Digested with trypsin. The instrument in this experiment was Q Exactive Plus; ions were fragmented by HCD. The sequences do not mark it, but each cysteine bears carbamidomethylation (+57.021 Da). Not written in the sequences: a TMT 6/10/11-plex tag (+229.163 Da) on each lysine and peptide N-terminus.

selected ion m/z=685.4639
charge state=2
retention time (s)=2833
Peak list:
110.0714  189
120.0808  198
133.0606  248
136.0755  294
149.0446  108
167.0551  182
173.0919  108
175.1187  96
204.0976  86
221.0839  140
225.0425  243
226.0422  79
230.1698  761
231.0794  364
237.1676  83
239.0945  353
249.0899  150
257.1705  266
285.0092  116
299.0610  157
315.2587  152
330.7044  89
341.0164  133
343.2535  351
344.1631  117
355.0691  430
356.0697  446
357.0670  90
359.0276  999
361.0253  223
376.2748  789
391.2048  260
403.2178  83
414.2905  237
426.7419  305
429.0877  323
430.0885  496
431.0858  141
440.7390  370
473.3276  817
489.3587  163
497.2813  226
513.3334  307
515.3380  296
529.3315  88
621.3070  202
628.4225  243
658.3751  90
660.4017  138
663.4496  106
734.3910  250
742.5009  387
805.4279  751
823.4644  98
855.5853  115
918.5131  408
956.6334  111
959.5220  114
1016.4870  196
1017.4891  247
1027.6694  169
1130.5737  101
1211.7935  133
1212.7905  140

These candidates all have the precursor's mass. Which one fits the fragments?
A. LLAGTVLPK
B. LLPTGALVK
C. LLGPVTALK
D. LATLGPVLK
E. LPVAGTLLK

D

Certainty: 0.99
What each peak is: 376.2748 is y(1) | 230.1698 is tag ion | 742.5009 is y(5) | 343.2535 is b(1) | 515.3380 is b(3) | 628.4225 is b(4) | 414.2905 is b(2) | 1027.6694 is y(8) | 489.3587 is y(2) | 315.2587 is a(1) | 855.5853 is y(6) | 956.6334 is y(7)